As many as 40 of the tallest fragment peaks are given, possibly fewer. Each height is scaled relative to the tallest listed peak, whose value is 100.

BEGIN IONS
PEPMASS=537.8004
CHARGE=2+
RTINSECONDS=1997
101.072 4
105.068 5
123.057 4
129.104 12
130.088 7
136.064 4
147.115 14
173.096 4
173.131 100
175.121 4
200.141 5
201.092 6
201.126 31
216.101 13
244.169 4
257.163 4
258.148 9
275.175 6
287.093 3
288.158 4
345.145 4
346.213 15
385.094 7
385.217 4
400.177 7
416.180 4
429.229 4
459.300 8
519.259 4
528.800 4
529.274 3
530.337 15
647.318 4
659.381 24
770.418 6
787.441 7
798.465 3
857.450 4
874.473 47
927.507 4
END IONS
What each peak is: a2 173.131, y8 874.473, b2 201.126, y6 659.381, y3 346.213, y5 530.337, y1 147.115, int(SQ) 216.101, y1-H2O 129.104, y2-NH3 258.148, y4 459.300, y7 787.441, y1-NH3 130.088, y2 275.175, y7-NH3 770.418, y8-NH3 857.450, y7-H2O 2+ 385.217, parent-H2O 2+ 528.800, int(SQEA) 416.180, y8-NH3 2+ 429.229, y2-H2O 257.163, int(SQE) 345.145, b3 288.158, Imm-Q 101.072
Likeliest peptide: SLSQEALAQK
Reliability: 99%
Molecular formula: C45H79N13O17
Theoretical neutral mass: 1073.5717 Da
Mass error: +13.5 ppm
Residues the ladder does not order: S1-L2

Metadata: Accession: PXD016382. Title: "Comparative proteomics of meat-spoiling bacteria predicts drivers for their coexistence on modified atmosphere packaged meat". Sample details: material: bacterial cells; medium: meat simulation medium; time: exponential growth phase. Digestion enzyme: trypsin. Spectra were acquired by HCD fragmentation; the instrument was Q Exactive HF-X.